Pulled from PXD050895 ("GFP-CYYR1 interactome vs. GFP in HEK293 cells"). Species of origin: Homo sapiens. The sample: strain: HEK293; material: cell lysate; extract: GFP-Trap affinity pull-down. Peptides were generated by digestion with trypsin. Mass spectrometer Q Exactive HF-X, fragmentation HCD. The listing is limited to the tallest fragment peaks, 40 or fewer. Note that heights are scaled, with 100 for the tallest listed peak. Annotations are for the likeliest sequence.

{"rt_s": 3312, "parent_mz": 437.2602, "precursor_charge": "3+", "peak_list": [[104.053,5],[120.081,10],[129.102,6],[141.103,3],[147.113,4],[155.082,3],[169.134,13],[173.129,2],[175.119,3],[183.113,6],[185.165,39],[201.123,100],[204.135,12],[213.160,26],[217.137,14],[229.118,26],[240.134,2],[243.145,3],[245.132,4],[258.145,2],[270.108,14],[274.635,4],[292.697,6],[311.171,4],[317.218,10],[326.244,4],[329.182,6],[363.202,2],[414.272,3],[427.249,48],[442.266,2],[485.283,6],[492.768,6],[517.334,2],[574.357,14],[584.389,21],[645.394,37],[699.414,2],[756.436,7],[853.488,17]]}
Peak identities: 147.113 [y1 +K]; 442.266 [y4 +TPP]; 492.768 [y9^2]; 213.160 [b2 +LV]; 326.244 [b3 +I]; 485.283 [b9^2]; 129.102 [y1-H2O]; 185.165 [a2]
Matches:
1) LVIVSPRCTPPK	fairly high
Modified residues: none
Calculated mass: 1308.7588 Da
Bond coverage: 5 of 11
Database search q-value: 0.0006
Organism: Homo sapiens
Residues whose order the peaks leave open: L1-V2, V4-C8